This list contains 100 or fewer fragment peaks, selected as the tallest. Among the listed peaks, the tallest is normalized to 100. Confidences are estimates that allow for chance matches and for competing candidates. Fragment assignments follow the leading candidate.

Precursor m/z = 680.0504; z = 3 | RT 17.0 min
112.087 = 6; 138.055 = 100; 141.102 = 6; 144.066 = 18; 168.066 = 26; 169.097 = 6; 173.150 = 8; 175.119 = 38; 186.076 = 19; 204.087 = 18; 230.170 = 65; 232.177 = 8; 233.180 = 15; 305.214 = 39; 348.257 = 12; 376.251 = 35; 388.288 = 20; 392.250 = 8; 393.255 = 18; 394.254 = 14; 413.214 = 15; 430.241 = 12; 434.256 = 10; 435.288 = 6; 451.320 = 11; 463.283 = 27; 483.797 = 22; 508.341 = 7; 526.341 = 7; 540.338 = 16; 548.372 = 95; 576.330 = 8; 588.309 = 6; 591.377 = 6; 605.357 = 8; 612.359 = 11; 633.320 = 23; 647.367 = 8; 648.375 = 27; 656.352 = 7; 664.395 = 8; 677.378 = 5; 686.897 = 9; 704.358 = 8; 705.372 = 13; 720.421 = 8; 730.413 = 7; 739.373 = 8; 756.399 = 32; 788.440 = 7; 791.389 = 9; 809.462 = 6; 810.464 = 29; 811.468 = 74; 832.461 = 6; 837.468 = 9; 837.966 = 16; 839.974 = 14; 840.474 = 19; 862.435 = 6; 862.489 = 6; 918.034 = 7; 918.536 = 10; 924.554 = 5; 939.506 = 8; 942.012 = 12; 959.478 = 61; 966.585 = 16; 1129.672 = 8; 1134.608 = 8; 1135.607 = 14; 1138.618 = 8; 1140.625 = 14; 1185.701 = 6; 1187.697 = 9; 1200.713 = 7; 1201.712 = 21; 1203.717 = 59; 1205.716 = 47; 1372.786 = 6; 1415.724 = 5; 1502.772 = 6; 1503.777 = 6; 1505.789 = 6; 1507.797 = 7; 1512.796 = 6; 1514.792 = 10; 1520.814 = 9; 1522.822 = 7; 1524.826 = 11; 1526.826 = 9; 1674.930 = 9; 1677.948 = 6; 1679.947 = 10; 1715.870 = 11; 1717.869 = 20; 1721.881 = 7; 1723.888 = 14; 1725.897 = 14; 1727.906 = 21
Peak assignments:
112.087 → imm. R-NH3
305.214 → tag ion
348.257 → a1
376.251 → b1
435.288 → a2
451.320 → y1
463.283 → b2
508.341 → y2
720.421 → y5-NH3
788.440 → y12^2+
1512.796 → b12-H2O
ID: [+304.2071]-ASGMLSFFRGTAGK[+304.2071], high, 90%
Mods: a TMTpro tag on the N-terminus and a TMTpro tag on K14 | Error: -1.6 ppm | Share of listed intensity explained: 10% | Bond coverage: 4 of 13 | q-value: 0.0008 | Source protein: 1-phosphatidylinositol 3-phosphate 5-kinase (PIKFYVE, Q9Y2I7) | Residues: 1740-1753

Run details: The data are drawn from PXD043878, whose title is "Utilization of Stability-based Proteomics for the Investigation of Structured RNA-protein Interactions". The sample comes from Homo sapiens. Sample details: strain: LNCaP; material: nuclear lysate. Protein cleavage by trypsin. Setup: Orbitrap Exploris 480, HCD.